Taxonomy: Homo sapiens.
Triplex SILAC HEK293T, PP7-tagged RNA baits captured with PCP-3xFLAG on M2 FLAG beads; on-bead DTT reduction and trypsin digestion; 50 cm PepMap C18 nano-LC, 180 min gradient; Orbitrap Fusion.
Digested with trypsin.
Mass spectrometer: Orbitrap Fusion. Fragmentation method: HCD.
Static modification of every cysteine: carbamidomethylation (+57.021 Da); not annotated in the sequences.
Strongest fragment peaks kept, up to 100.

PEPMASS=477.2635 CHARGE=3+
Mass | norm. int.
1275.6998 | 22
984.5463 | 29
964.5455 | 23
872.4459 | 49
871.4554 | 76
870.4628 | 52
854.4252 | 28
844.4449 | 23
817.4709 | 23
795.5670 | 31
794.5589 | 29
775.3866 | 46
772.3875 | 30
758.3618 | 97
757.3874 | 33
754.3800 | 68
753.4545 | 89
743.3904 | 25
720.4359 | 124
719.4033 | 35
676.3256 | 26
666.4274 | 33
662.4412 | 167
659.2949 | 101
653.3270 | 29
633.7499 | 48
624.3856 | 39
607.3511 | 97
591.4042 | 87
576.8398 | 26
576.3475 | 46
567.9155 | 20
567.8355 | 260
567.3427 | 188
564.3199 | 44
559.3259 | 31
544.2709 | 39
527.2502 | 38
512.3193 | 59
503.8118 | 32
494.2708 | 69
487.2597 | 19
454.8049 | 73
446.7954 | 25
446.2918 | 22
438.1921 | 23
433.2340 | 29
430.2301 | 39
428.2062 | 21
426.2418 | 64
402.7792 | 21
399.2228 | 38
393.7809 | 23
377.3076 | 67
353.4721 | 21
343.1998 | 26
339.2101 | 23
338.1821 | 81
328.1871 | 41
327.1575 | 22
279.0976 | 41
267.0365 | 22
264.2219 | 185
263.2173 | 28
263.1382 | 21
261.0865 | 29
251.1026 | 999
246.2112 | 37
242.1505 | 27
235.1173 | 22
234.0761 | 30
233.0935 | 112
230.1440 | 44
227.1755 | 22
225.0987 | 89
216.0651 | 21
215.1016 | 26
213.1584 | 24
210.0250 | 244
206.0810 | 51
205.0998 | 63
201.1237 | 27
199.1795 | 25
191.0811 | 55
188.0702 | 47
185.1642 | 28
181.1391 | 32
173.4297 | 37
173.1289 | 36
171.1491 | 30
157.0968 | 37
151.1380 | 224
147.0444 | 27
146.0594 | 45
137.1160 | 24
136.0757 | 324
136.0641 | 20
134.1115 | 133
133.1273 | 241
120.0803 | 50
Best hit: DYQDNK[Label:2H(4)]ADVILK[Label:2H(4)]
Reliability: 99%
Mods: a SILAC label on K6 and a SILAC label on K12
Molecular formula: C62H92[2H]8N16O22
Error: -0.9 ppm
Matched intensity: 52%
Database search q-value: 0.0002
Neutral mass: 1428.769 Da
Order not fixed by the main ion series: D1-Y2, D8-V9
Interpreted peaks: 133.1273 = y1-H2O; 134.1115 = y1-NH3; 136.0757 = Y immonium; 151.1380 = y1; 185.1642 = int VI-CO; 199.1795 = int IL-CO; 213.1584 = int VI; 215.1016 = int DV; 227.1755 = int IL; 246.2112 = y2-H2O; 251.1026 = a2; 261.0865 = b2-H2O; 264.2219 = y2; 279.0976 = b2; 328.1871 = int DVI; 377.3076 = y3; 399.2228 = int ADVI; 433.2340 = int DNK[Label:2H(4)]A; 446.2918 = y8-NH3++; 454.8049 = y8++; 512.3193 = y9++; 567.3427 = y10-H2O++; 567.8355 = y10-NH3++; 576.3475 = y10++; 591.4042 = y5; 662.4412 = y6; 794.5589 = y7